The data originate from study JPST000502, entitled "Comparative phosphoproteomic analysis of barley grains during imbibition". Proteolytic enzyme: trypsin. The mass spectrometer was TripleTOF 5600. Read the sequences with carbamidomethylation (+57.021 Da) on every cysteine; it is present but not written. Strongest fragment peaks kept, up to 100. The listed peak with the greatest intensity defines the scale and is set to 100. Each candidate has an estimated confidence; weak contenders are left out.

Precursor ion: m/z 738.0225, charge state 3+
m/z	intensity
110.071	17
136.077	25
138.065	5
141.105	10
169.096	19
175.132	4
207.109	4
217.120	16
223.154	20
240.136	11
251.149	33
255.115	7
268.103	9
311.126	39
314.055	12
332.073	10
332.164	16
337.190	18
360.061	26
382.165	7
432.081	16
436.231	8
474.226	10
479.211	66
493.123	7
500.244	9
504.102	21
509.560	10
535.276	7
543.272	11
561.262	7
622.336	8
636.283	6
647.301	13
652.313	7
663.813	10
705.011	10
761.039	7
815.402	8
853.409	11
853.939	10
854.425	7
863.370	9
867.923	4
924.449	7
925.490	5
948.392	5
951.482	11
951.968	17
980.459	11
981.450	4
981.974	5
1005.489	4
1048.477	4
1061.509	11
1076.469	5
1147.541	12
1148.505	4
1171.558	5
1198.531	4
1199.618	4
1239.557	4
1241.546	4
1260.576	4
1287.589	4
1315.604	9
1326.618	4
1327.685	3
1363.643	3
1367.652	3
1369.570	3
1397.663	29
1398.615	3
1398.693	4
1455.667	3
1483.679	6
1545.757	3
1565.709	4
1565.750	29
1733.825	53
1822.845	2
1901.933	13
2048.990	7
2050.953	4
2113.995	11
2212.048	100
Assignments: 311.126 (y2); 382.165 (y3); 479.211 (y4); 647.301 (y6); 815.402 (y8); 981.450 (y21^2); 251.149 (b2); 436.231 (b5); 622.336 (b7); 924.449 (b10); 1061.509 (b11); 1326.618 (b14); 663.813 (b14^2); 1397.663 (b15); 1565.750 (b17); 1733.825 (b19); 1901.933 (b21); 951.482 (b21^2); 223.154 (a2); 2212.048 (prec); 169.096 (AP internal); 240.136 (AAP internal); 110.071 (H immonium); 136.077 (Y immonium)
Leading candidate: HLGGAVSSSQHHGAAPAPAPAYE
Confidence: 99%
Mods: none
Formula: C96H142N30O31
Error: -0.0 ppm
Explained intensity: 53%
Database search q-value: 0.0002
Precursor neutral mass: 2211.046 Da